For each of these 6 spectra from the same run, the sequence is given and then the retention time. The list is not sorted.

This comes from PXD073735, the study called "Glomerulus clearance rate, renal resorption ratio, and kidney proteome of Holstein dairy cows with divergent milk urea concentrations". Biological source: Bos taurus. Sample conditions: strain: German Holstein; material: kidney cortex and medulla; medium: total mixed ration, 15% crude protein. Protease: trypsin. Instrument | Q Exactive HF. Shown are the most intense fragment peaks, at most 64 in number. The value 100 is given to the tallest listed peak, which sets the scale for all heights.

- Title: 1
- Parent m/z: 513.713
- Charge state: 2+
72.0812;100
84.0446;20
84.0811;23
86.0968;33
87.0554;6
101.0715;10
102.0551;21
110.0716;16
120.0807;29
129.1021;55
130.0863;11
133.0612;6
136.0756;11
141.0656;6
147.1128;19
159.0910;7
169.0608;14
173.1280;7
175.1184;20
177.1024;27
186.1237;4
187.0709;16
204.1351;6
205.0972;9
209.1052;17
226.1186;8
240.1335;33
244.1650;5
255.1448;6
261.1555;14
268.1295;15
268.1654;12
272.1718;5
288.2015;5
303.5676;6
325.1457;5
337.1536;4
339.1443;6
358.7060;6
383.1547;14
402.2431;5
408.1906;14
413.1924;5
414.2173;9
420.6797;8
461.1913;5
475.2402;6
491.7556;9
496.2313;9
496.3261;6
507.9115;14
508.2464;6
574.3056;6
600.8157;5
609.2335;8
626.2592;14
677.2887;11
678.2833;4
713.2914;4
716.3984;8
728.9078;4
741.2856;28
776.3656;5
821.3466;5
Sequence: EGVDW(diox)M(ox)NK, very likely, 90%
Annotation: 72.0812 -> Imm-V; 129.1021 -> y1-H2O+; 741.2856 -> y5+; 84.0811 -> Imm-K-NH3; 102.0551 -> a1+; 84.0446 -> Imm-E-H2O; 147.1128 -> y1+; 187.0709 -> b2+; 268.1295 -> b3-H2O+; 169.0608 -> b2-H2O+; 626.2592 -> y4+; 261.1555 -> y2+; 408.1906 -> y3+; 383.1547 -> b4-H2O+; 677.2887 -> y5-CH4SO+; 130.0863 -> y1-NH3+; 420.6797 -> y6++; 609.2335 -> y4-NH3+; 159.0910 -> Imm-W; 87.0554 -> Imm-N
Recorded at 23.8 min

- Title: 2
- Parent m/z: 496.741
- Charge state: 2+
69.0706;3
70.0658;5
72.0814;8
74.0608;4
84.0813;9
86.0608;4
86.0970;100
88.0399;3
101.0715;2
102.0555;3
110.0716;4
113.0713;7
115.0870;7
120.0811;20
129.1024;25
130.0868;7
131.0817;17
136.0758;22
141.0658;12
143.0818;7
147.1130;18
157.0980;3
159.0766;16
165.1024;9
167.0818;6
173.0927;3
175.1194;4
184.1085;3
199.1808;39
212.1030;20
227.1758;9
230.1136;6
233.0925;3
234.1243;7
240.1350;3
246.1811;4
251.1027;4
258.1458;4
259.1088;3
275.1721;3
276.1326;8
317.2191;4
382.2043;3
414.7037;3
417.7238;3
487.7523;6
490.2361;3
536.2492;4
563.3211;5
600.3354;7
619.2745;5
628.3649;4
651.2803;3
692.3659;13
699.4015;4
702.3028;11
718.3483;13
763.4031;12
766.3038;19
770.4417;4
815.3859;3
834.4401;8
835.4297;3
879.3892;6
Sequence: ILDDNM(ox)QK, near certain, 99%
Annotation: 86.0970 -> Imm-L/I; 199.1808 -> a2+; 129.1024 -> y1-H2O+; 766.3038 -> y6+; 147.1130 -> y1+; 702.3028 -> y6-CH4SO+; 227.1758 -> b2+; 84.0813 -> Imm-K-NH3; 130.0868 -> y1-NH3+; 879.3892 -> y7+; 536.2492 -> y4+; 258.1458 -> y2-NH3+; 815.3859 -> y7-CH4SO+; 275.1721 -> y2+; 651.2803 -> y5+; 88.0399 -> Imm-D; 101.0715 -> Imm-Q
Recorded at 16.5 min

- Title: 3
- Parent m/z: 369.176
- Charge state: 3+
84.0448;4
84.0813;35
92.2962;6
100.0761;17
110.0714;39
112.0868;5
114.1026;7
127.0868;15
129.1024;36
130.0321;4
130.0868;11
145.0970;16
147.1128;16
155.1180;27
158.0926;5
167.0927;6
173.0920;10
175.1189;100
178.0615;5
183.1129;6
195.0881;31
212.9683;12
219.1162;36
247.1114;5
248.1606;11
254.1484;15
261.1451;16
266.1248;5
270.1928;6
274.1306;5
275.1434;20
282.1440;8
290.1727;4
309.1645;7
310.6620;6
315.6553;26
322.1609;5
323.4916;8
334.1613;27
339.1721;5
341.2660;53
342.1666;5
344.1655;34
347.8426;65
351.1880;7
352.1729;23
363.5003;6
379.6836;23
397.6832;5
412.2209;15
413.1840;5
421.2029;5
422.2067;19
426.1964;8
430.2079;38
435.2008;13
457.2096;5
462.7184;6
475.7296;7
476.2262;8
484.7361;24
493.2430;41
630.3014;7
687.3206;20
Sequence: M(ox)VTAGHAC(pam)TK, near certain, 99%
Annotation: 347.8426 -> prec-CH4SO+++; 493.2430 -> y4+; 110.0714 -> Imm-H; 430.2079 -> y8++; 219.1162 -> a2+; 129.1024 -> y1-H2O+; 84.0813 -> Imm-K-NH3; 344.1655 -> y6++; 315.6553 -> y5++; 379.6836 -> y7++; 687.3206 -> y6+; 422.2067 -> y3+; 147.1128 -> y1+; 412.2209 -> b5-CH4SO+; 248.1606 -> y2+; 130.0868 -> y1-NH3+; 630.3014 -> y5+; 183.1129 -> b2-CH4SO+; 363.5003 -> prec-NH3+++; 421.2029 -> y8-H2O++; 266.1248 -> int AGH; 247.1114 -> b2+
Recorded at 8.1 min

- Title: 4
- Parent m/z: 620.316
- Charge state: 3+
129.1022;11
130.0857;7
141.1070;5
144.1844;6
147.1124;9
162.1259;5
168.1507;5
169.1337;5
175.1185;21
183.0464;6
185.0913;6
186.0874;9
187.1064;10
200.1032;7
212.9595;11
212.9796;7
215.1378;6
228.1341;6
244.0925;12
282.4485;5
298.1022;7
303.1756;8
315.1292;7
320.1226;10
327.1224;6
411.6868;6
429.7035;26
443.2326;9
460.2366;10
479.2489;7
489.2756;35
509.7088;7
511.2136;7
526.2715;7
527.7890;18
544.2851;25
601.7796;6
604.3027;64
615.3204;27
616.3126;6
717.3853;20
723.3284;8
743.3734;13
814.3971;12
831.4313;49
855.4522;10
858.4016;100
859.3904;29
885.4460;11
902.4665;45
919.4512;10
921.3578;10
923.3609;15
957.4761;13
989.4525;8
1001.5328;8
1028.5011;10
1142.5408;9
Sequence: RGQTTAQDVANLDSVQR, near certain, 99%
Annotation: 858.4016 -> b8+; 604.3027 -> y5+; 831.4313 -> y7+; 902.4665 -> y8+; 489.2756 -> y4+; 615.3204 -> b6+; 429.7035 -> b8++; 544.2851 -> b5+; 175.1185 -> y1+; 717.3853 -> y6+; 743.3734 -> b7+; 957.4761 -> b9+; 244.0925 -> int QD; 814.3971 -> y7-NH3+; 885.4460 -> y8-NH3+; 187.1064 -> int SV; 1028.5011 -> b10+; 1142.5408 -> b11+; 443.2326 -> b4+; 186.0874 -> int GQ; 303.1756 -> y2+; 1001.5328 -> y9+; 200.1032 -> int AQ; 479.2489 -> b9++; 526.2715 -> b5-H2O+; 315.1292 -> int AQD; 228.1341 -> int NL
Recorded at 30.9 min

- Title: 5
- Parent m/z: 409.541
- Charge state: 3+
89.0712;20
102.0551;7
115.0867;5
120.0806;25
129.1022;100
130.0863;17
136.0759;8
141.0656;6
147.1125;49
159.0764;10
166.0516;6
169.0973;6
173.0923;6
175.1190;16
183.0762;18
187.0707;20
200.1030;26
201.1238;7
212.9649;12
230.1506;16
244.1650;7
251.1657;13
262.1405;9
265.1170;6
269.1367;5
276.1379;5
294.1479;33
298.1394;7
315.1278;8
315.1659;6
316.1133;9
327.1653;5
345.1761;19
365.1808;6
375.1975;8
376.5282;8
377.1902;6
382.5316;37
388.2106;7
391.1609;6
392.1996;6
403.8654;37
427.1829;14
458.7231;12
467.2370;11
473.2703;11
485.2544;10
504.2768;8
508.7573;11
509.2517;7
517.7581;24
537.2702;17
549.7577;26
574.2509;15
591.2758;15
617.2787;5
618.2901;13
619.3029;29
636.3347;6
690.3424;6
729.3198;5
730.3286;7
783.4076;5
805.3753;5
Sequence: KGEEFVKN(deam)M(ox)K, near certain, 99%
Annotation: 129.1022 -> y1-H2O+; 147.1125 -> y1+; 403.8654 -> prec-NH3+++; 294.1479 -> y2+; 619.3029 -> y5-NH3+; 549.7577 -> y9++; 120.0806 -> Imm-F; 517.7581 -> y9-CH4SO++; 345.1761 -> y3-CH4SO+; 537.2702 -> y4+; 130.0863 -> y1-NH3+; 230.1506 -> y2-CH4SO+; 574.2509 -> b5-NH3+; 591.2758 -> b5+; 427.1829 -> b4-NH3+; 458.7231 -> b8-NH3++; 473.2703 -> y4-CH4SO+; 467.2370 -> b8++; 316.1133 -> int GEE; 504.2768 -> int EFVK; 102.0551 -> Imm-E; 298.1394 -> b3-NH3+; 388.2106 -> prec-CH4SO+++; 636.3347 -> y5+; 315.1659 -> b3+; 690.3424 -> b6+; 392.1996 -> y6++; 391.1609 -> y3-H2O+; 169.0973 -> b2-NH3+; 269.1367 -> y4++; 783.4076 -> y6+; 276.1379 -> y2-H2O+
Recorded at 10.6 min

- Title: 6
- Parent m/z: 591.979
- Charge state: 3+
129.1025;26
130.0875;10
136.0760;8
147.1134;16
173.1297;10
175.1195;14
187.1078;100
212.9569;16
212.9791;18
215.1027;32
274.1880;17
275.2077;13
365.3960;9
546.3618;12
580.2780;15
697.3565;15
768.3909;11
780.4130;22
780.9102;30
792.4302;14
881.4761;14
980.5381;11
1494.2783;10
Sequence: DVASGQHVVLAC(triox)SALKK, very likely, 90%
Annotation: 187.1078 -> a2+; 215.1027 -> b2+; 780.9102 -> y15++ iso1; 129.1025 -> y1-H2O+; 780.4130 -> y15++; 147.1134 -> y1+; 697.3565 -> y6+; 881.4761 -> y8+; 275.2077 -> y2+; 546.3618 -> y5+; 768.3909 -> y7+; 980.5381 -> y9+; 130.0875 -> y1-NH3+
Recorded at 36.6 min